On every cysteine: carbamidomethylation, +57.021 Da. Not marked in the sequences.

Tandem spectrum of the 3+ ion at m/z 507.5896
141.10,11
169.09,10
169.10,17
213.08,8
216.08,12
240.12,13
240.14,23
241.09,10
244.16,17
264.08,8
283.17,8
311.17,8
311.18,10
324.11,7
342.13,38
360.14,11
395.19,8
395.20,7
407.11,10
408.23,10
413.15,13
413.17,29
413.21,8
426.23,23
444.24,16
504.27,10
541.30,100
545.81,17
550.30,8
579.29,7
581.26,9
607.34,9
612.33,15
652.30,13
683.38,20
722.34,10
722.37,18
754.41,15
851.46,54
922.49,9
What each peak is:
541.30,y5
851.46,y9
342.13,b3-18
413.17,b4-18
426.23,y9^2+
683.38,y7
545.81,y12^2+
444.24,y4
754.41,y8
612.33,y6
652.30,b7-18
360.14,b3
581.26,b6-18
922.49,y10
Rank 1: [+42.0106]-SETAPAAPAAAPPAEK - firm
Modified residues: acetylation on the N-terminus; Precursor error: -3.2 ppm; Explained intensity: 57%; Cleavages seen: 9 of 15; Protein: Histone H1.2 (H1-2, P16403); Species: Homo sapiens; Precursor neutral mass: 1519.747 Da; Order not shown by the fragments: S1-T3, P5-A6, P13-K16

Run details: The sample material stems from Homo sapiens. Experimental condition: material: induced pluripotent stem cells; strain: 32R1-P32. The sample was digested using trypsin. The mass spectrometer was TripleTOF 5600.